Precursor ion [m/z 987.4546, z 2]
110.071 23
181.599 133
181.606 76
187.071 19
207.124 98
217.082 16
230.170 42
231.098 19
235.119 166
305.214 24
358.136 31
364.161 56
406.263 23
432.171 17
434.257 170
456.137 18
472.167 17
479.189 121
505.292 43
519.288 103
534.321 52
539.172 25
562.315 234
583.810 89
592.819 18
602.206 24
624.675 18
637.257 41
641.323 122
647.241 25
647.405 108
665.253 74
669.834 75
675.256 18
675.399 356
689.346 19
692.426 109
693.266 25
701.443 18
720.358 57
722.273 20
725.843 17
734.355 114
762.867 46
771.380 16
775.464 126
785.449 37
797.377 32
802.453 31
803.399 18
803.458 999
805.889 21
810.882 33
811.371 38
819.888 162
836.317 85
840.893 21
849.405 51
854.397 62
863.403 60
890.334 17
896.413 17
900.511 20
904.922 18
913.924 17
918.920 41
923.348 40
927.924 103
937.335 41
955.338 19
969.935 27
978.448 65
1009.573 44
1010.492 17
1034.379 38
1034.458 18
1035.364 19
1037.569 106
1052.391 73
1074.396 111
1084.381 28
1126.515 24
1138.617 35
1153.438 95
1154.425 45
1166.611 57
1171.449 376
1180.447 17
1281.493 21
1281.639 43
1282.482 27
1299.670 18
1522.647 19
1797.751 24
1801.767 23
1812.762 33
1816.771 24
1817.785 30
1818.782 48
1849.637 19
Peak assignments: {"b4": 803.458, "y11": 1171.449, "b3": 675.399, "b2": 562.315, "b1": 434.257, "int PH": 235.119, "b12++": 819.888, "a4": 775.464, "b8++": 641.323, "int PHEN[Deamidated]": 479.189, "b10++": 734.355, "y10": 1074.396, "a3": 647.405, "b6": 1037.569, "b14++": 927.924, "int PH-CO": 207.124, "y11-H2O": 1153.438, "b7++": 583.810, "b9++": 669.834, "int PHEN[Deamidated]GE": 665.253, "p-H2O++": 978.448, "b13-H2O++": 854.397, "b13++": 863.403, "b7": 1166.611, "int PHE": 364.161, "a2": 534.321, "b11++": 762.867, "y11-NH3": 1154.425, "a6": 1009.573, "b8": 1281.639, "y9": 937.335, "b14-H2O++": 918.920, "b12-NH3++": 811.371, "b4-H2O": 785.449, "a7": 1138.617, "b12-H2O++": 810.882, "int GEGN": 358.136, "y12-NH3": 1282.482, "y7": 693.266, "tag ion": 305.214, "imm(H)": 110.071, "a1": 406.263, "y12-H2O": 1281.493, "b5": 900.511, "y2-H2O": 231.098, "y14-H2O": 1522.647, "int GE": 187.071, "y7-H2O": 675.256, "b10-NH3++": 725.843, "y4-H2O": 432.171, "int SE": 217.082}
Match: [TMTpro]-EQLQPHEN[Deamidated]GEGNSET
Confidence: 99%
PTMs: a TMTpro tag on the N-terminus and deamidation on N8 | Calculated monoisotopic mass: 1972.8935 Da | Precursor error: +0.6 ppm | Backbone bonds with an ion: 14 of 14 | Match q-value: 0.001 | Source protein: Integrin alpha-V (Itgav, P43406)

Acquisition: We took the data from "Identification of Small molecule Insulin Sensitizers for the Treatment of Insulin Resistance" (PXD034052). Sample source (organism): Mus musculus. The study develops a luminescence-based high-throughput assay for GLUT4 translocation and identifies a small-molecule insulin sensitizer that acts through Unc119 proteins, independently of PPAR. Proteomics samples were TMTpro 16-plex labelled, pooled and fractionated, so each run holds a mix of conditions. Conditions of this sample: multiplex: pooled TMTpro-16plex channels of mixed experimental conditions. The protease here was trypsin. Mass spectrometer: Orbitrap Eclipse. Fragmentation method: HCD.